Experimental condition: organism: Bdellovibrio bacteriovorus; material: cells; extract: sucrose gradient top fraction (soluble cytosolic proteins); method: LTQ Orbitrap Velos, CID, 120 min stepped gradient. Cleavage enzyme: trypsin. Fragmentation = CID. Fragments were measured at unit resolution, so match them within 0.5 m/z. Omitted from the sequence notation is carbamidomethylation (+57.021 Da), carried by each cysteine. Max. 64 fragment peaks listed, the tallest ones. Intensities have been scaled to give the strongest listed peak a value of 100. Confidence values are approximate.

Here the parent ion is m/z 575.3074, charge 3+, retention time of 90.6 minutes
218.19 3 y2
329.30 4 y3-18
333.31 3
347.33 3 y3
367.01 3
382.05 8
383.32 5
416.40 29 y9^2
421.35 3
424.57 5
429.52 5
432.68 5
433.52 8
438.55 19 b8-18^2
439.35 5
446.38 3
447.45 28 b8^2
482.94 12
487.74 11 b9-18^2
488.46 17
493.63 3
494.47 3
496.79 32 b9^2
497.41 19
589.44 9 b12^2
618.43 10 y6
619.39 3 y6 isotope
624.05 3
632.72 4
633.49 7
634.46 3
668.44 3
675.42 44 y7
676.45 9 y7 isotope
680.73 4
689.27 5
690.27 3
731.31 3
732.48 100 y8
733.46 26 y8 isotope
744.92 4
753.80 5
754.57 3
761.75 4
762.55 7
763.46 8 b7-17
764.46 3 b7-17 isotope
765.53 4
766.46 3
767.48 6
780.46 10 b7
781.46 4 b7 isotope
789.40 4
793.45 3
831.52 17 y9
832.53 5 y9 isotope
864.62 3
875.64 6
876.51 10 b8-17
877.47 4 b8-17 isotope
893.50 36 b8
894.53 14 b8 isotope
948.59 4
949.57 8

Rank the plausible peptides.
QPHVNGFLVGGASLEAK [near certain]